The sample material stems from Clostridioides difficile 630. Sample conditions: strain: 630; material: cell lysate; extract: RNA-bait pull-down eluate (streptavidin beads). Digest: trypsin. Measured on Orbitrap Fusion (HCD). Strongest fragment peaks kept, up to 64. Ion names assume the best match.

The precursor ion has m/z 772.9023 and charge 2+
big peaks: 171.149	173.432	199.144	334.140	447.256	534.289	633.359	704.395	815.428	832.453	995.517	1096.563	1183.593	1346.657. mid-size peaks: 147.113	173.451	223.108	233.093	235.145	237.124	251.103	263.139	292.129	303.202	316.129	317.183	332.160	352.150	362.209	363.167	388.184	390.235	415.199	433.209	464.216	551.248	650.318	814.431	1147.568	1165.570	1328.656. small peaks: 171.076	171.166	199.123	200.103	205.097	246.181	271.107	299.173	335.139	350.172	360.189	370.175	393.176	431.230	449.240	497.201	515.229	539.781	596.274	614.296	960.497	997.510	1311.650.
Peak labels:
147.113 → y1 +K
246.181 → y2 +V
303.202 → y3 +G
390.235 → y4 +S
447.256 → y5 +G
534.289 → y6 +S
633.359 → y7 +V
317.183 → y7^2
704.395 → y8 +A
832.453 → y9 +Q
995.517 → y10 +Y
1096.563 → y11 +T
1183.593 → y12 +S
1346.657 → y13 +Y
199.144 → b2 +VV
362.209 → b3 +Y
449.240 → b4 +S
815.428 → y9-NH3
539.781 → y11-H2O^2
1328.656 → y13-H2O
431.230 → b4-H2O
171.149 → a2
200.103 → int(QA)
223.108 → int(YS-CO)
233.093 → int(YS-H2O)
235.145 → int(VY-CO)
251.103 → int(YS)
263.139 → int(VY)
292.129 → int(YQ)
299.173 → int(QAV)
332.160 → int(VYS-H2O)
334.140 → int(YST-H2O)
350.172 → int(VYS)
352.150 → int(YST)
363.167 → int(YQA)
393.176 → int(TYQ)
464.216 → int(TYQA)
Candidate sequences:
* VVYSTYQAVSGSGVK [firm]
PTMs: none | Molecular formula: C69H109N17O23 | Theoretical neutral mass: 1543.7882 Da | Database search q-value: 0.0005 | Protein match: Aspartate-semialdehyde dehydrogenase (asd, Q17ZW9) | Position in protein: 152-166 | Taxon: Clostridioides difficile | Order taken from the database: none